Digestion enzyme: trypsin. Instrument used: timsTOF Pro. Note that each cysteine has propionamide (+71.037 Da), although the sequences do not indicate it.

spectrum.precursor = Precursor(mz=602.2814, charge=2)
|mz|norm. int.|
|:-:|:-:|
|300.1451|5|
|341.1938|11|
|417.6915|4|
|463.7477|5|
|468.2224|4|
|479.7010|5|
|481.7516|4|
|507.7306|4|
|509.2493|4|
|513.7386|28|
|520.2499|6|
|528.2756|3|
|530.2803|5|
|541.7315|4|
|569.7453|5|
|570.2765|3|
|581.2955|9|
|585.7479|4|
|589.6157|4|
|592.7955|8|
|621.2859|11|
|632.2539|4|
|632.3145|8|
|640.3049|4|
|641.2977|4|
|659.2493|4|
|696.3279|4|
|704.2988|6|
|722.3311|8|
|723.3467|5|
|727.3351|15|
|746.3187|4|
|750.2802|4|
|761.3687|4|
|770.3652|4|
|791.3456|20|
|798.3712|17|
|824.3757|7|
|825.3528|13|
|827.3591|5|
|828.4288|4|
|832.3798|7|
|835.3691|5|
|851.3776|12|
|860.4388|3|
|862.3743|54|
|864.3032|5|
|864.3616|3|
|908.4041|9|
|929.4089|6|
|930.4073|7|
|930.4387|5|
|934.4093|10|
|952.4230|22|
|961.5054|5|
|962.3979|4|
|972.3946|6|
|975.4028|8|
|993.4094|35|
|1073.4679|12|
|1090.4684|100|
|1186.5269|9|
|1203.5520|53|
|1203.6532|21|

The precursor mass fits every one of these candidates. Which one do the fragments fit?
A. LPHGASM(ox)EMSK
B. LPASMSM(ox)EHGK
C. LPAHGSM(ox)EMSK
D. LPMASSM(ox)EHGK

D = LPMASSM(ox)EHGK. Totals of matched b and y ions: 2 for A, 4 for B, 2 for C and 6 for D.

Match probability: 99%
Peak assignments: 341.1938: y3 | 570.2765: precursor-CH4SO^2 | 640.3049: y6-CH4SO | 704.2988: y6 | 727.3351: y7-CH4SO | 791.3456: y7 | 798.3712: y8-CH4SO | 862.3743: y8 | 975.4028: y9-H2O | 993.4094: y9 | 1090.4684: y10 | 1203.5520: precursor